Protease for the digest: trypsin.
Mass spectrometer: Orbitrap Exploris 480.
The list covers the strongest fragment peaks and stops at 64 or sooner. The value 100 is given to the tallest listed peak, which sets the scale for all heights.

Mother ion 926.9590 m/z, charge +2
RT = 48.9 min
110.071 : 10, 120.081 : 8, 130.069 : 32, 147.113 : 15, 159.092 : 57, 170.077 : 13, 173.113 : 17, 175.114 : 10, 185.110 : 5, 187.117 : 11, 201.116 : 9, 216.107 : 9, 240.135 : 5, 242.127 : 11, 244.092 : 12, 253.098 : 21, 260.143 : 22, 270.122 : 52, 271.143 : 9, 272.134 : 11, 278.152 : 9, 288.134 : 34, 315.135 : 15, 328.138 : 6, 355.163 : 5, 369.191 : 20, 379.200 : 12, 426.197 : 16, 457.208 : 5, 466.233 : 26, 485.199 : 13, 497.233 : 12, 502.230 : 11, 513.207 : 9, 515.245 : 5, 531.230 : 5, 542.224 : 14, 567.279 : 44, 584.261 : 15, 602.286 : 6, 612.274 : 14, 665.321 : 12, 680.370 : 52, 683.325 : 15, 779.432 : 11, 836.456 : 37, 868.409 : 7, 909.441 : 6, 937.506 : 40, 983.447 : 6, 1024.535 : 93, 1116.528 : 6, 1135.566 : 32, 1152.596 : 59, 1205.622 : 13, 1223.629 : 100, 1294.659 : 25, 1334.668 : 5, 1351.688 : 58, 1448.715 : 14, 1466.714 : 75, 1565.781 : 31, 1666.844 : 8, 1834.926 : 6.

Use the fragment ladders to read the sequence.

The precursor at m/z 926.9590 with charge 2+ has a neutral mass of 1851.903 Da.

Starting from water plus a proton (19.018), the y series reads from the C-terminus:
y1 147.113: +128.095 = K
y2 278.152: +131.039 = M
y3 379.200: +101.048 = T
y4 466.233: +87.033 = S
y5 567.279: +101.046 = T
y6 680.370: +113.091 = L/I
y7 779.432: +99.062 = V
y8 836.456: +57.024 = G
y9 937.506: +101.050 = T
y10 1024.535: +87.029 = S
y11 1152.596: +128.061 = Q
y12 1223.629: +71.033 = A
y13 1294.659: +71.030 = A
y14 1351.688: +57.029 = G
y15 1466.714: +115.026 = D
y16 1565.781: +99.067 = V
y17 1666.844: +101.063 = T
Whole peptide (MH+) minus the last y ion: 186.07 = W

The b series is read from the N-terminus and starts from a proton (1.007):
b2 288.134: +287.127 = tentatively M + R, or T + W, order unknown
b4 502.230: +214.096 = tentatively D + V, order unknown

The peptide in the match is WTVDGAAQSTGVLTSTMK, at 1851.904 Da by calculation. The ladders do not distinguish L from I.

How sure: firm
Annotation: 147.11 y1, 278.15 y2, 379.20 y3, 466.23 y4, 567.28 y5, 680.37 y6, 779.43 y7, 836.46 y8, 937.51 y9, 1024.54 y10, 1152.60 y11, 1223.63 y12, 1294.66 y13, 1351.69 y14, 1466.71 y15, 1565.78 y16, 1666.84 y17, 288.13 b2, 502.23 b4, 1135.57 y11-NH3, 1205.62 y12-H2O, 1334.67 y14-NH3, 1448.72 y15-H2O, 270.12 b2-H2O, 369.19 b3-H2O, 612.27 b6-H2O, 260.14 a2, 244.09 internal DGA, 159.09 immonium W